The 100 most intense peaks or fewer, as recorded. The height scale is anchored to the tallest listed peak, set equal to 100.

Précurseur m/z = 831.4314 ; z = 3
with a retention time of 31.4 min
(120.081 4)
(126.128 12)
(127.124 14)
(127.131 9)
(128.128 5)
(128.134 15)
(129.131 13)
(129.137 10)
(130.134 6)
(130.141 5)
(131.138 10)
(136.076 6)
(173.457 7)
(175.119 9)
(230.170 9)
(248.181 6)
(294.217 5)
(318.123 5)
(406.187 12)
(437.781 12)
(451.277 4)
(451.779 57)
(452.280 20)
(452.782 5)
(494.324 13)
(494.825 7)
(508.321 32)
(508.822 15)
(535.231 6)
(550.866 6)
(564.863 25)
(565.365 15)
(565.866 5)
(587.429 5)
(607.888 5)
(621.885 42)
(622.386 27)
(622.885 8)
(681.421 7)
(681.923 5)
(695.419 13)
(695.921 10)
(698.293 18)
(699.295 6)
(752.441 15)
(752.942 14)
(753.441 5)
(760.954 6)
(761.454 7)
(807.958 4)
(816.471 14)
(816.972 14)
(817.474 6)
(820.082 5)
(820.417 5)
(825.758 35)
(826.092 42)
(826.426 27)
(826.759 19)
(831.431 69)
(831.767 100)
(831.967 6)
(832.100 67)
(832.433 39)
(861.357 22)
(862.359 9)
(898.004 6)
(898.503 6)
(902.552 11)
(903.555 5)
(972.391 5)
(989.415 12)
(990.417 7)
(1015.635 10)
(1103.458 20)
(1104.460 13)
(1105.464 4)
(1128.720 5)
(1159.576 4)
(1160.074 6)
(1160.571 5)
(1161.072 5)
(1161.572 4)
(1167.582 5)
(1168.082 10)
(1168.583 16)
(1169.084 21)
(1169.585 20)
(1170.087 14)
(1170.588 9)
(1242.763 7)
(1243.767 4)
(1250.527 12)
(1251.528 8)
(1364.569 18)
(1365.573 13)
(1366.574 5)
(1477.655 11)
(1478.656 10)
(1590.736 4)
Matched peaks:
* 831.77 = precursor^3+i
* 831.43 = precursor^3
* 832.10 = precursor^3+2i
* 451.78 = b3^2
* 621.89 = b6^2
* 826.09 = precursor-17^3+i
* 832.43 = precursor^3+3i
* 825.76 = precursor-17^3
* 508.32 = b4^2
* 622.39 = b6^2+i
* 826.43 = precursor-17^3+2i
* 564.86 = b5^2
* 861.36 = y6
* 452.28 = b3^2+i
* 1103.46 = y8
* 826.76 = precursor-17^3+3i
* 698.29 = y5
* 1364.57 = y10
* 128.13 = tag reporter
* 565.37 = b5^2+i
* 508.82 = b4^2+i
* 752.44 = b8^2
* 752.94 = b8^2+i
* 816.47 = b9^2
* 127.12 = tag reporter
* 816.97 = b9^2+i
* 129.13 = tag reporter
* 1365.57 = y10+i
* 1104.46 = y8+i
* 695.42 = b7^2
* 1250.53 = y9
* 406.19 = y3
* 989.42 = y7
* 126.13 = tag reporter
* 902.55 = b3
* 1477.66 = y11
* 131.14 = tag reporter
* 695.92 = b7^2+i
* 129.14 = tag reporter
* 1015.64 = b4
* 1478.66 = y11+i
* 230.17 = cleaved tag
* 862.36 = y6+i
* 127.13 = tag reporter
* 175.12 = y1
* 1251.53 = y9+i
* 622.89 = b6^2+2i
* 990.42 = y7+i
* 1242.76 = b6
* 699.30 = y5+i
* 817.47 = b9^2+2i
* 535.23 = y4
* 130.13 = tag reporter
* 136.08 = Imm-Y
* 898.00 = b10^2
* 898.50 = b10^2+i
* 1366.57 = y10+2i
* 130.14 = tag reporter
* 128.13 = tag reporter
* 452.78 = b3^2+2i
* 1128.72 = b5
* 903.56 = b3+i
* 587.43 = b1
* 753.44 = b8^2+2i
* 294.22 = b1^2
* 972.39 = y7-17
* 565.87 = b5^2+2i
* 318.12 = y2-17
* 1243.77 = b6+i
* 120.08 = Imm-F
* 1590.74 = y12
* 1105.46 = y8+2i
* 807.96 = b9-17^2
Top candidate: (+229.16)-K(+229.16)WEILNFNQYYEAC(+57.02)R
Certainty: 99%
PTMs: a TMT 6/10/11-plex tag on the N-terminus, a TMT 6/10/11-plex tag on K1 and carbamidomethylation on C14 | Formula: C109[13C]8H172N26[15N]2O30S | Precursor mass error: -0.0 ppm | Intensity explained: 84% | Bond coverage: 12 of 14 | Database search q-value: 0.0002 | Organism: Homo sapiens | Measured neutral mass: 2491.272 Da | Order not shown by the fragments: W2-E3, A13-C14

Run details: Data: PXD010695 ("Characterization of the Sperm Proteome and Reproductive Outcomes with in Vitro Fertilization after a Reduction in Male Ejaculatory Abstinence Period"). The sample was sourced from Homo sapiens. Sample details: material: sperm from semen; clinical group: normal. The digestion used trypsin. Tandem mass spectra were obtained on Orbitrap Fusion by means of HCD fragmentation.